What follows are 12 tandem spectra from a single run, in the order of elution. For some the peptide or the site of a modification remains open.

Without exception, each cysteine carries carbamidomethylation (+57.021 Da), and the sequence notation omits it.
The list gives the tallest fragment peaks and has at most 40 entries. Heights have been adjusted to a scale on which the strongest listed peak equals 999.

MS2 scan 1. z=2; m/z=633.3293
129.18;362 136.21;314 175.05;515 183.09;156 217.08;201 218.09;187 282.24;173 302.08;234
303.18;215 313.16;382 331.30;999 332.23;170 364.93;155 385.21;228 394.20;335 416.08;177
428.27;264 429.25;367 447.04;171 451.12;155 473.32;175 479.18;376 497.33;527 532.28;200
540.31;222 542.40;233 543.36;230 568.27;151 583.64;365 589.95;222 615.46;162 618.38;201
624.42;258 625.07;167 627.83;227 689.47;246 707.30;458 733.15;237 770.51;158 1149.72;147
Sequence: VSYEVEIDRR - 99%
Ion assignments: 175.05 is y(1), 331.30 is y(2), 394.20 is y(6)^2+, 540.31 is y(8)^2+, 583.64 is y(9)^2+, 479.18 is b(4), 707.30 is b(6), 313.16 is y(2)-H2O, 428.27 is y(3)-H2O, 542.40 is y(4)-NH3, 385.21 is y(6)-H2O^2+, 451.12 is a(4), 624.42 is precursor-H2O^2+, 136.21 is imm(Y)

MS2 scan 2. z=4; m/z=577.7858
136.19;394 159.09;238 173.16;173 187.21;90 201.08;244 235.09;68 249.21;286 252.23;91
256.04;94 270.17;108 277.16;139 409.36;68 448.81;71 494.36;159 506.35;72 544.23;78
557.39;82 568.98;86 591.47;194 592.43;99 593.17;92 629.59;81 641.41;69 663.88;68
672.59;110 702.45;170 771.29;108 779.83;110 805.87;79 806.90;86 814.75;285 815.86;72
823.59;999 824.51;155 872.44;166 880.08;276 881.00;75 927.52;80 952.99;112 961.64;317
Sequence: LSSVYLSNTNHEEDQPPHLK - 90%
Ion assignments: 494.36 is y(4), 591.47 is y(5), 672.59 is y(11)^2+, 448.81 is y(11)^3+, 779.83 is y(13)^2+, 823.59 is y(14)^2+, 880.08 is y(15)^2+, 961.64 is y(16)^2+, 641.41 is y(16)^3+, 201.08 is b(2), 702.45 is y(6)-NH3, 270.17 is b(3)-H2O, 173.16 is a(2), 136.19 is imm(Y), 592.43 is y(5) iso1

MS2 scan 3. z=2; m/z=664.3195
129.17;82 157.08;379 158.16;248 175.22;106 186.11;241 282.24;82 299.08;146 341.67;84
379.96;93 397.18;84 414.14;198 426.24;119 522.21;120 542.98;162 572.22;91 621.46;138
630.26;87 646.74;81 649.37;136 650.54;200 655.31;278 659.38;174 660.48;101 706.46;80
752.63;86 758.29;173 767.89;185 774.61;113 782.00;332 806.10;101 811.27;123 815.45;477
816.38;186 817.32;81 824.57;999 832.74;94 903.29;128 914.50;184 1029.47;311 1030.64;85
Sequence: NALDVGGEYAYR - 99%
Ion assignments: 175.22 is y(1), 572.22 is y(4), 758.29 is y(6), 379.96 is y(6)^2+, 815.45 is y(7), 914.50 is y(8), 1029.47 is y(9), 186.11 is b(2), 299.08 is b(3), 414.14 is b(4), 157.08 is y(1)-H2O, 282.24 is b(3)-NH3, 397.18 is b(4)-NH3, 655.31 is precursor-H2O^2+, 816.38 is y(7) iso1, 1030.64 is y(9) iso1

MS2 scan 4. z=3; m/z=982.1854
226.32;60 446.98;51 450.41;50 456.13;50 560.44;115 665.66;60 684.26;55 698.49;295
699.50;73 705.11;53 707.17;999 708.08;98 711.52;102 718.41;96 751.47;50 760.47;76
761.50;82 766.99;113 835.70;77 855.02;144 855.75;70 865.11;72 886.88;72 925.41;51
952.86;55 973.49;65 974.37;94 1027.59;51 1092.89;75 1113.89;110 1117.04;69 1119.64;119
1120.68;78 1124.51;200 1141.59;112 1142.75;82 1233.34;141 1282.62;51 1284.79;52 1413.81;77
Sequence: GRATAAGLPPPTGTVGQPPVPYAGGQVGSGAR - 60%
Ion assignments: 1119.64 is y(12), 560.44 is y(12)^2+, 707.17 is y(15)^2+, 1124.51 is y(24)^2+, 698.49 is b(8), 766.99 is b(17)^2+, 855.02 is b(19)-H2O^2+, 699.50 is b(8) iso1, 1120.68 is y(12) iso1

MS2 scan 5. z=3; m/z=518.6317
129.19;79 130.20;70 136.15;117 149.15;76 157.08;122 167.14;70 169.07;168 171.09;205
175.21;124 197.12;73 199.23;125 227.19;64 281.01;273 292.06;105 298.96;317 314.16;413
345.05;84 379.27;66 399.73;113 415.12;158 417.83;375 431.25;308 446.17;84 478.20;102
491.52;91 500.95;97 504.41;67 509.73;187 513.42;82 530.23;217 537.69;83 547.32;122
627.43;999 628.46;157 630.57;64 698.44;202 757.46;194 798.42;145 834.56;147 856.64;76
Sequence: VVYQGPLVAPVAQGR - 99%
Ion assignments: 175.21 is y(1), 431.25 is y(4), 627.43 is y(6), 314.16 is y(6)^2+, 698.44 is y(7), 399.73 is y(8)^2+, 199.23 is b(2), 547.32 is b(5), 757.46 is b(7), 379.27 is b(7)^2+, 856.64 is b(8), 157.08 is y(1)-H2O, 171.09 is a(2), 530.23 is y(5) or b(5)-NH3, 136.15 is imm(Y), 628.46 is y(6) iso1

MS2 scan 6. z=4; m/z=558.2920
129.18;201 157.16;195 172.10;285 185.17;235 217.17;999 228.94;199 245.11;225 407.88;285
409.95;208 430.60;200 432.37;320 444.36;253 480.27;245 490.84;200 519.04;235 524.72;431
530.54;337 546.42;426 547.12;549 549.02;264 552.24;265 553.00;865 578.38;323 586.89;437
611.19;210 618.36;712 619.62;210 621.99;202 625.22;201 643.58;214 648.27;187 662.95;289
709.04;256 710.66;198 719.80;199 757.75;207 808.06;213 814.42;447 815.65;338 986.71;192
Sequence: MILVEHTLGHLGDPVWQER - 90%
Ion assignments: 432.37 is y(3), 618.36 is y(4), 814.42 is y(6), 407.88 is y(6)^2+, 986.71 is y(8), 549.02 is y(14)^3+, 625.22 is y(16)^3+, 662.95 is y(17)^3+, 245.11 is b(2), 709.04 is b(13)^2+, 757.75 is b(14)^2+, 157.16 is y(1)-H2O, 217.17 is a(2)

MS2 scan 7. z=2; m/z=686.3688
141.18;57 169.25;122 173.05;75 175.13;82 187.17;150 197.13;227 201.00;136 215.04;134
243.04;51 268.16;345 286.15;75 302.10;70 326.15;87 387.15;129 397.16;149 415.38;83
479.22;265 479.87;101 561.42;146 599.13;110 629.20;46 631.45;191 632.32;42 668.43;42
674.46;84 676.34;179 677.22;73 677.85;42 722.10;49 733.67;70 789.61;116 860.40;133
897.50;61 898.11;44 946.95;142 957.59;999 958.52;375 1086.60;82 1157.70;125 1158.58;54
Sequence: LTAEPALDAMLAR - 99%
Ion assignments: 175.13 is y(1), 561.42 is y(5), 676.34 is y(6), 789.61 is y(7), 860.40 is y(8), 957.59 is y(9), 479.22 is y(9)^2+, 1086.60 is y(10), 1157.70 is y(11), 215.04 is b(2), 286.15 is b(3), 415.38 is b(4), 197.13 is b(2)-H2O, 268.16 is b(3)-H2O, 397.16 is b(4)-H2O, 187.17 is a(2), 387.15 is a(4), 668.43 is a(7), 677.22 is y(6) iso1, 958.52 is y(9) iso1, 1158.58 is y(11) iso1

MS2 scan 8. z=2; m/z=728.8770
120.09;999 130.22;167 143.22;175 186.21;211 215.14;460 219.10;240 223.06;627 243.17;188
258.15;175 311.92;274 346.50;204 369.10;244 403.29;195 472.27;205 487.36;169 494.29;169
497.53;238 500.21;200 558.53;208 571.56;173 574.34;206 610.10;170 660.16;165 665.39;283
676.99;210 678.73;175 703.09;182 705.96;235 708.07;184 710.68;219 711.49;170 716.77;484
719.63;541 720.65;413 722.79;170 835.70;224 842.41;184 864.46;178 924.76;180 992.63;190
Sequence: EISGIIQHEVGAFG - 90%
Ion assignments: 223.06 is y(2), 243.17 is b(2), 500.21 is b(5), 369.10 is b(4)-H2O, 215.14 is a(2), 472.27 is a(5), 719.63 is precursor-H2O^2+, 120.09 is imm(F)

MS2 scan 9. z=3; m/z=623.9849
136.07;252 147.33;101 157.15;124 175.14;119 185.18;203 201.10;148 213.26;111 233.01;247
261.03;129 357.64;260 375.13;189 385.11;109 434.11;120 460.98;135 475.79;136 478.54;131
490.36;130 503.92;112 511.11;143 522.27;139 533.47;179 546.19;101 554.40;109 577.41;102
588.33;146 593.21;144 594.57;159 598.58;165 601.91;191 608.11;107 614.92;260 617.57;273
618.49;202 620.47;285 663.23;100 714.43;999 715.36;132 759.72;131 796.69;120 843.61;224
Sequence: IFNFITGYAEPAELER - 99%
Ion assignments: 175.14 is y(1), 546.19 is y(4), 714.43 is y(6), 843.61 is y(7), 261.03 is b(2), 375.13 is b(3), 522.27 is b(4), 663.23 is b(12)^2+, 157.15 is y(1)-H2O, 136.07 is imm(Y), 715.36 is y(6) iso1

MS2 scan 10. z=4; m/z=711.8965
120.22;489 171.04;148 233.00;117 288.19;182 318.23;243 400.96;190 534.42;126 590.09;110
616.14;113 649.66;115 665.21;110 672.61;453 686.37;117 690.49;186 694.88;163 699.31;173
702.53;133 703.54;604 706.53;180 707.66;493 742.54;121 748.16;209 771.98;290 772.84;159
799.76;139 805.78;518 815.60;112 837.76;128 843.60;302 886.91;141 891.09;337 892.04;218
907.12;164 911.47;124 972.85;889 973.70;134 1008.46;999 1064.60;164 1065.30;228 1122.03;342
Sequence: IGFLTANLAYGLERPELADALKAEIR - 99%
Ion assignments: 288.19 is y(2), 400.96 is y(7)^2+, 891.09 is y(16)^2+, 972.85 is y(17)^2+, 1008.46 is y(18)^2+, 672.61 is y(18)^3+, 1122.03 is y(20)^2+, 748.16 is y(20)^3+, 771.98 is y(21)^3+, 843.60 is y(23)^3+, 911.47 is y(25)^3+, 171.04 is b(2), 318.23 is b(3), 699.31 is b(7)-H2O, 805.78 is y(22)^3+ or y(14)^2+, 1064.60 is b(10) or y(19)^2+, 707.66 is precursor-H2O^4+, 120.22 is imm(F)

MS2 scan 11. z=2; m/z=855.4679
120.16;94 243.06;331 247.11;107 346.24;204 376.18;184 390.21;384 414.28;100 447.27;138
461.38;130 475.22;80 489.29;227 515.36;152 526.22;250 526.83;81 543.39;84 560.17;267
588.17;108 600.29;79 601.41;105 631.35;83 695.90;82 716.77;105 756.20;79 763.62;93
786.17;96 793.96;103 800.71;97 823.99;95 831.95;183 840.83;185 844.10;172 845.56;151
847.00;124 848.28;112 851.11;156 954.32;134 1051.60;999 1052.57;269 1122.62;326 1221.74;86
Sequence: LEFVVAPPTVFTFSR - 99%
Ion assignments: 1051.60 is y(9), 526.22 is y(9)^2+, 1122.62 is y(10), 1221.74 is y(11), 243.06 is b(2), 390.21 is b(3), 489.29 is b(4), 588.17 is b(5), 461.38 is a(4), 560.17 is a(5), 631.35 is a(6), 954.32 is y(8) or b(9), 120.16 is imm(F), 1052.57 is y(9) iso1

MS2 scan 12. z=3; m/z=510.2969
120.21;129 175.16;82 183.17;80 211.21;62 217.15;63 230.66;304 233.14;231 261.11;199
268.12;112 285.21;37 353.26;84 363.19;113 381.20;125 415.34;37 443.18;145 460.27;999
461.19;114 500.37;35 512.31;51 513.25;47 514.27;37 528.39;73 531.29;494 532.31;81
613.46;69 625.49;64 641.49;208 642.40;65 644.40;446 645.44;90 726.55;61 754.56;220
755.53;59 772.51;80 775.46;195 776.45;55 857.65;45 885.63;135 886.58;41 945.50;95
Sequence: FLLPLGLMLAPGMR - 99%
Ion assignments: 175.16 is y(1), 363.19 is y(3), 460.27 is y(4), 230.66 is y(4)^2+, 531.29 is y(5), 644.40 is y(6), 775.46 is y(7), 945.50 is y(9), 261.11 is b(2), 641.49 is b(6), 754.56 is b(7), 885.63 is b(8), 233.14 is a(2), 613.46 is a(6), 443.18 is b(8)^2+ or y(4)-NH3, 120.21 is imm(F), 461.19 is y(4) iso1, 532.31 is y(5) iso1, 642.40 is b(6) iso1, 645.44 is y(6) iso1, 755.53 is b(7) iso1, 776.45 is y(7) iso1, 886.58 is b(8) iso1

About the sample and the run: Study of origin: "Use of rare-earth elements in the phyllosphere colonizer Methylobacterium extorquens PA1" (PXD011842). Organism of origin: Methylorubrum extorquens PA1. Digestion of the proteins employed trypsin. How were the spectra acquired? On Orbitrap Fusion, using HCD. Low-resolution MS/MS; allow 0.5 m/z on fragment masses.